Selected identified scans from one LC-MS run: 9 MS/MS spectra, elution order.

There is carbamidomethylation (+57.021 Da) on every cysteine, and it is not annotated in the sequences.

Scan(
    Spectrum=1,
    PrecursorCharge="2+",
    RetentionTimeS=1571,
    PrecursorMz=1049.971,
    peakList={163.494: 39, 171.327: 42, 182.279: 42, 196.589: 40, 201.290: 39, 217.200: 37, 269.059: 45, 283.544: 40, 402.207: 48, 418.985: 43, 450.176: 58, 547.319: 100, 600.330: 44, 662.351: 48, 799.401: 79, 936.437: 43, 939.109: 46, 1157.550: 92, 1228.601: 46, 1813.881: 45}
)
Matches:
- EEQQNNQATAGEHDASITR 90%
PTMs: none
Intensity explained: 36%
Protein's organism: Saccharomyces cerevisiae
Peak annotations:
547.319  y5
662.351  y6
799.401  y7
1157.550  y11
1228.601  y12

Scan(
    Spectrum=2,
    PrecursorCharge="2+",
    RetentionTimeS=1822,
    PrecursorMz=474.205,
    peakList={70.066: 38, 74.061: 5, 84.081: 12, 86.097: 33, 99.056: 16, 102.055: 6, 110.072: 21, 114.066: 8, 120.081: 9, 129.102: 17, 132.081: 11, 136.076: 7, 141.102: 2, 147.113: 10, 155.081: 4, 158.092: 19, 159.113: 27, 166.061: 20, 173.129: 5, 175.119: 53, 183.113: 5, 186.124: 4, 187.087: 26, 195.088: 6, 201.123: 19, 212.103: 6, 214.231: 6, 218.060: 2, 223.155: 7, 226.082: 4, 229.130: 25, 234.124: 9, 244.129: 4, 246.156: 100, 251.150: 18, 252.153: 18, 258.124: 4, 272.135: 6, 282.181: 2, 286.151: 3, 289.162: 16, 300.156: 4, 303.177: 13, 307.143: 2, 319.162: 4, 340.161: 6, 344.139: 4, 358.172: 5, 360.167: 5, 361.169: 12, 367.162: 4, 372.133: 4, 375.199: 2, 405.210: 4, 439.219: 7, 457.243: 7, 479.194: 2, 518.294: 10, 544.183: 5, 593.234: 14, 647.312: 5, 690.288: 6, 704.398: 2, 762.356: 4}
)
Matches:
- AWPGGCGDK 90%
PTMs: only the fixed ones
Intensity explained: 15%
Protein's organism: Saccharomyces cerevisiae
Peak annotations:
70.066  Imm-P
84.081  Imm-K-NH3
129.102  y1-H2O
147.113  y1
244.129  y2-H2O
258.124  b2
319.162  y3
479.194  y4
593.234  y6
690.288  y7

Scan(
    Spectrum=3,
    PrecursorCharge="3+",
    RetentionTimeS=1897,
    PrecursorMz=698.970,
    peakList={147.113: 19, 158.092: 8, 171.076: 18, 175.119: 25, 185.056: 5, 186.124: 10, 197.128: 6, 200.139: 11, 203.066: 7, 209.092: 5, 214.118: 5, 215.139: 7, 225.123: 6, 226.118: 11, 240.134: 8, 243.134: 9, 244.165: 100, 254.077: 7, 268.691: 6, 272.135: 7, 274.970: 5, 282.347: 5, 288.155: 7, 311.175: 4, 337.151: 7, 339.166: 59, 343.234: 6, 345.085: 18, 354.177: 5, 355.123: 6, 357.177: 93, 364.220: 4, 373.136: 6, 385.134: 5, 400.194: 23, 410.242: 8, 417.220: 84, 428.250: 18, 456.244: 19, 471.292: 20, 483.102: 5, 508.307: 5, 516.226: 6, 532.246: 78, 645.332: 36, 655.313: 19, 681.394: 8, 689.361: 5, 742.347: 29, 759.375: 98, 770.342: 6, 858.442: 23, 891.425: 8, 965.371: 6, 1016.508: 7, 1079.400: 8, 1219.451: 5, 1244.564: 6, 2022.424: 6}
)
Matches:
- DSCTENKEDGTVNIDQNR 90%
PTMs: only the fixed ones
Intensity explained: 56%
Protein's organism: Saccharomyces cerevisiae
Peak annotations:
158.092  y1-NH3
175.119  y1
185.056  b2-H2O
186.124  int VN-CO
203.066  b2
214.118  int VN
272.135  y2-NH3
345.085  b3-H2O
357.177  int IDQ
400.194  y3-NH3
417.220  y3
428.250  int TVNI
532.246  y4
645.332  y5
742.347  y6-NH3
759.375  y6
858.442  y7
1016.508  y9
1079.400  b9
1219.451  b11-H2O

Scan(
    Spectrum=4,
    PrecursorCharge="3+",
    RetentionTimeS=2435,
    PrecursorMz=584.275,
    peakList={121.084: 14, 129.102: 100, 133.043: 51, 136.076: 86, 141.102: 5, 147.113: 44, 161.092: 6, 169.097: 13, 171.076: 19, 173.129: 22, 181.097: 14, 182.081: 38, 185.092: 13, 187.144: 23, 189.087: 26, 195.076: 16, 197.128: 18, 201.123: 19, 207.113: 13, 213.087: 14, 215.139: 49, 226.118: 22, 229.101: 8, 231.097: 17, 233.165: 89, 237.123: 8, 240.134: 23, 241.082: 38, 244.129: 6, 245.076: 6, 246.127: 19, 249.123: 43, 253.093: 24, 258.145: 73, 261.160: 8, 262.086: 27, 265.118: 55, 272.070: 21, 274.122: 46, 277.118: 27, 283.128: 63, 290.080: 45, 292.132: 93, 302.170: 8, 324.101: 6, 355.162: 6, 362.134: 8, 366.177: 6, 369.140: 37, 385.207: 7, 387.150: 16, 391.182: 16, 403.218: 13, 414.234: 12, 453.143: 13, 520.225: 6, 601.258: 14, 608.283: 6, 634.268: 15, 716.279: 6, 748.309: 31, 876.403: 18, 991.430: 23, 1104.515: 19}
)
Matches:
- LFEEQLDKNNEDEK 99%
PTMs: none
Intensity explained: 30%
Protein's organism: Saccharomyces cerevisiae
Peak annotations:
129.102  y1-H2O
147.113  y1
233.165  a2
258.145  y2-H2O
261.160  b2
369.140  int EEQ-H2O
387.150  int EEQ
391.182  y3
520.225  y4
608.283  y10-NH3 2+
634.268  y5
748.309  y6
876.403  y7
991.430  y8
1104.515  y9

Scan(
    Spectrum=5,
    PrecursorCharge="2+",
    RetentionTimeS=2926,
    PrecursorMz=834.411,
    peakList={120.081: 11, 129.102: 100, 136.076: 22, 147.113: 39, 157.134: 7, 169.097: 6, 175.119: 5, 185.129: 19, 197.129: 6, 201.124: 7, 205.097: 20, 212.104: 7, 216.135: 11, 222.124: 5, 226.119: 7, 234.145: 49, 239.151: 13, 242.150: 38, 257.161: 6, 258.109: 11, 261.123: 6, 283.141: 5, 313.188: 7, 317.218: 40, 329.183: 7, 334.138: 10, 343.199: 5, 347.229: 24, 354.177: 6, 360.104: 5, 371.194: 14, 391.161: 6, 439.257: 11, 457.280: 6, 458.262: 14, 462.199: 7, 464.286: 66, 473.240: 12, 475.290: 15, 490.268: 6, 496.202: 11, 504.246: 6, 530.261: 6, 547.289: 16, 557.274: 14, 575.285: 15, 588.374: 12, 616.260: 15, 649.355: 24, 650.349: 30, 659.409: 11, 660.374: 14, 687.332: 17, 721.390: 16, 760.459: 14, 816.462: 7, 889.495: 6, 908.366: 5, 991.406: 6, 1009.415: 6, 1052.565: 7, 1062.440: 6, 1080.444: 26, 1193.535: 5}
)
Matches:
- KQDEDYETALQLSK 99%
PTMs: none
Intensity explained: 47%
Protein's organism: Saccharomyces cerevisiae
Peak annotations:
129.102  y1-H2O
136.076  Imm-Y
147.113  y1
216.135  y2-H2O
234.145  y2
239.151  b2-H2O
257.161  b2
313.188  int ALQ
329.183  int QLS
347.229  y3
354.177  b3-H2O
360.104  int DED
457.280  y4-H2O
458.262  y4-NH3
475.290  y4
496.202  b8-H2O 2+
588.374  y5
616.260  b5
659.409  y6
760.459  y7
889.495  y8
908.366  b7
991.406  b8-H2O
1009.415  b8
1052.565  y9
1062.440  b9-H2O
1080.444  b9
1193.535  b10

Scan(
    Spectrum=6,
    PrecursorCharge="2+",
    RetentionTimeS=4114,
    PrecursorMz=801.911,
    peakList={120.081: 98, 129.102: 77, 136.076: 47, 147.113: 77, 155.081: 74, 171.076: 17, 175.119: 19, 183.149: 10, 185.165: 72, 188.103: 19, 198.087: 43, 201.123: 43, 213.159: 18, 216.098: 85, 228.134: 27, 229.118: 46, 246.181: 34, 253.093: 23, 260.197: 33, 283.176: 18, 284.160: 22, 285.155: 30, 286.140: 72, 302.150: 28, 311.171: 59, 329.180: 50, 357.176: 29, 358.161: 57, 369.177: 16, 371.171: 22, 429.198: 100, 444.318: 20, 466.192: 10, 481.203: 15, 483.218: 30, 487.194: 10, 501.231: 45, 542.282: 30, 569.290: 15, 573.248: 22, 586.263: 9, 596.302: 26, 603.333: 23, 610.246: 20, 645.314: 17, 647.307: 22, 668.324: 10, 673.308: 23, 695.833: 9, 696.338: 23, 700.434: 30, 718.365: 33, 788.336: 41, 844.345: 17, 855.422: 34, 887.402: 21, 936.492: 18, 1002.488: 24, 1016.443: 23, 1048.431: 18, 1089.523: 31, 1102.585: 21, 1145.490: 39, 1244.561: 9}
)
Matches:
- VLPGFSFHDVEEVK 99%
PTMs: none
Intensity explained: 33%
Protein's organism: Saccharomyces cerevisiae
Peak annotations:
120.081  Imm-F
129.102  y1-H2O
147.113  y1
185.165  a2
213.159  b2
246.181  y2
302.150  int PGF
358.161  int VEE
481.203  int HDVE
487.194  int SFHD
603.333  y5
647.307  y11 2+
673.308  int PGFSFH
695.833  y12 2+
718.365  y6
855.422  y7
1002.488  y8
1089.523  y9

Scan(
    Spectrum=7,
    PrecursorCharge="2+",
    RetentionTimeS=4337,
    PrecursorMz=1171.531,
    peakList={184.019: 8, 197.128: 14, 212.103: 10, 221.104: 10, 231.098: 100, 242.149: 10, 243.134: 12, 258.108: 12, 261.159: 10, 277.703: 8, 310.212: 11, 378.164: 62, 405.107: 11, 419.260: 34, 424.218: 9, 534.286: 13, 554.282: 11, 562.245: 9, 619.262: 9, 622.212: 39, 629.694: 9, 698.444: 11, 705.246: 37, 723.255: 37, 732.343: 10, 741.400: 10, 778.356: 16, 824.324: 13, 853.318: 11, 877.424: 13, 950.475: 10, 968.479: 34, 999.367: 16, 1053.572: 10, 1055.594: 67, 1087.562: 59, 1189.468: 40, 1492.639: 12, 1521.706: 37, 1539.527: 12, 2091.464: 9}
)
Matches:
- TEFLCSLCDEPLVEDDSGKK 90%
PTMs: only the fixed ones
Intensity explained: 38%
Protein's organism: Saccharomyces cerevisiae
Peak annotations:
231.098  b2
310.212  int PLV
378.164  b3
405.107  int CDE
419.260  y4
534.286  y5
554.282  int PLVED
778.356  y7
877.424  y8
1087.562  y10

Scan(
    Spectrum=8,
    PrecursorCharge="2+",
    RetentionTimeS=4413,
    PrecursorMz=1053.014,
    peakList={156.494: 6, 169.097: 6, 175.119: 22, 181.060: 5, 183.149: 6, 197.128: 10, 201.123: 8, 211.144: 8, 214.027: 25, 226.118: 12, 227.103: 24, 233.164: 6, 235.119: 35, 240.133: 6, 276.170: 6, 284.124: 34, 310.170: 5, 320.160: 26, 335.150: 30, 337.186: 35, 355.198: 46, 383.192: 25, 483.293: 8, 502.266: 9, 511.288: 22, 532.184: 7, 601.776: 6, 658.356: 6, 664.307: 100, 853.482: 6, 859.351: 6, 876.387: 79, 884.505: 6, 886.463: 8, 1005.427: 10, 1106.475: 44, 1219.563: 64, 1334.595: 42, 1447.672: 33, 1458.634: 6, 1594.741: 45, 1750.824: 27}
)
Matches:
- KPEGVFLDITEPDSIECR 99%
PTMs: only the fixed ones
Intensity explained: 79%
Protein's organism: Saccharomyces cerevisiae
Peak annotations:
175.119  y1
201.123  int SI
227.103  int PE
284.124  int PEG
335.150  y2
337.186  b3-H2O
355.198  b3
383.192  int PEGV
483.293  a5
511.288  b5
601.776  y10-NH3 2+
658.356  b6
664.307  y5
859.351  y7-NH3
876.387  y7
886.463  b8
1005.427  y8
1106.475  y9
1219.563  y10
1334.595  y11
1447.672  y12
1594.741  y13
1750.824  y15

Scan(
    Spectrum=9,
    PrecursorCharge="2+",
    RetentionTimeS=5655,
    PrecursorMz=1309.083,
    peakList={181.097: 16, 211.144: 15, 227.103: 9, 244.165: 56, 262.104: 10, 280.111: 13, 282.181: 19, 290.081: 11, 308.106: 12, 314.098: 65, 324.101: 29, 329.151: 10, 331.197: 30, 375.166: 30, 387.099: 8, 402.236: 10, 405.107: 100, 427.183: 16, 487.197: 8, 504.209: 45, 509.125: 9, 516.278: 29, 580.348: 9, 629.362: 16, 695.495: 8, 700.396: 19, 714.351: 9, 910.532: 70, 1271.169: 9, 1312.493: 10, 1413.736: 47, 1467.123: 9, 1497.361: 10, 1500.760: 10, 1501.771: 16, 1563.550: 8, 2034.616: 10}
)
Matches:
- DECIYCFESPYNEPLALNASPK 90%
PTMs: only the fixed ones
Intensity explained: 74%
Protein's organism: Saccharomyces cerevisiae
Peak annotations:
211.144  int PL
227.103  int EP
244.165  y2
280.111  int CF-CO
282.181  int PLA
290.081  int EC
308.106  int CF
324.101  int YC
331.197  y3
375.166  int PYN
387.099  b3-H2O
402.236  y4
405.107  b3
504.209  int PYNE
516.278  y5
580.348  int PLALNA
629.362  y6
700.396  y7
910.532  y9
1413.736  y13
1500.760  y14
1501.771  y14 M+1

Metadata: Sample species: Saccharomyces cerevisiae. Sample conditions: medium: YPD. Protease: trypsin. Spectra were acquired on Q Exactive HF.